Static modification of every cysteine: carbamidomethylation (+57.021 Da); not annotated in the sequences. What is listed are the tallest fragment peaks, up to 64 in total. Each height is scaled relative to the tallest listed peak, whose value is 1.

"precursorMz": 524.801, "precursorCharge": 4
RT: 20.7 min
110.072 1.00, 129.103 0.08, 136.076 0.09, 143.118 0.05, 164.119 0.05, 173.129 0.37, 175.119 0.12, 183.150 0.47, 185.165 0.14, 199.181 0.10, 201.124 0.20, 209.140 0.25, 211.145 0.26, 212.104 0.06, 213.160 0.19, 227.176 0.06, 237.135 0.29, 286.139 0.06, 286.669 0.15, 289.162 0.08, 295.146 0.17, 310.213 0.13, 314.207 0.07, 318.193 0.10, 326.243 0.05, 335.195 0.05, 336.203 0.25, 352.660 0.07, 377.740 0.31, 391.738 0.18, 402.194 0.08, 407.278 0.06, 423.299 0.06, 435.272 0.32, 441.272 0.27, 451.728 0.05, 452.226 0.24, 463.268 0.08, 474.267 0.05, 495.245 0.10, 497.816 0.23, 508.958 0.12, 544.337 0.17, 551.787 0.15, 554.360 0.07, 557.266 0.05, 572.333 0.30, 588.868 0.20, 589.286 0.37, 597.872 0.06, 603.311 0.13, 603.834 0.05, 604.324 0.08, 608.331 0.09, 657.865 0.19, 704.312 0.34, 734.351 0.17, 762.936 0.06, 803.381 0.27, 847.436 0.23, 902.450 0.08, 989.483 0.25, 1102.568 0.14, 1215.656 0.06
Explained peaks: immonium H at 110.07; immonium Y at 136.08; int(LS-CO) at 173.13; y1 at 175.12; int(PI-CO) at 183.15; int(IV-CO) at 185.17; int(LL-CO) at 199.18; int(LS) at 201.12; a2 at 209.14; int(PI) at 211.15; int(IV) at 213.16; int(LL) at 227.18; b2 at 237.14; b5(2+) at 286.67; y2 at 289.16; y4(2+) at 295.15; int(PIV) at 310.21; int(LLS) at 314.21; b3-H2O at 318.19; int(IVL) at 326.24; b6(2+) at 335.20; b3 at 336.20; y5(2+) at 352.66; b7(2+) at 391.74; y6(2+) at 402.19; a4 at 407.28; int(PIVL) at 423.30; b4 at 435.27; b8(2+) at 441.27; y7(2+) at 451.73; y3 at 452.23; y8(2+) at 495.25; b9(2+) at 497.82; y13(3+) at 508.96; a5 at 544.34; y9(2+) at 551.79; b10(2+) at 554.36; b5 at 572.33; b11-H2O(2+) at 588.87; y4 at 589.29; b11(2+) at 597.87; y10(2+) at 608.33; y11(2+) at 657.87; y5 at 704.31; y13(2+) at 762.94; y6 at 803.38; y7 at 902.45; y8 at 989.48; y9 at 1102.57; y10 at 1215.66
Proposed peptide: HVVVHPIVLLSVVDHYNR
Match probability: 0.99
Modifications: none
Formula: C97H154N28O24
Intensity explained: 87%
Bond coverage: 16 of 17
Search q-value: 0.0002
Source protein: 26S proteasome regulatory subunit RPN8, putative (PF3D7_0912900, Q8I323)
Species: Plasmodium falciparum
Residues the ladder does not order: H1-V2

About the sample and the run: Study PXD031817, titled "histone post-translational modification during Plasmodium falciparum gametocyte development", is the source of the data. Source organism: Plasmodium falciparum 3D7. Digestion of the proteins employed trypsin. For these measurements the instrument was Q Exactive Plus.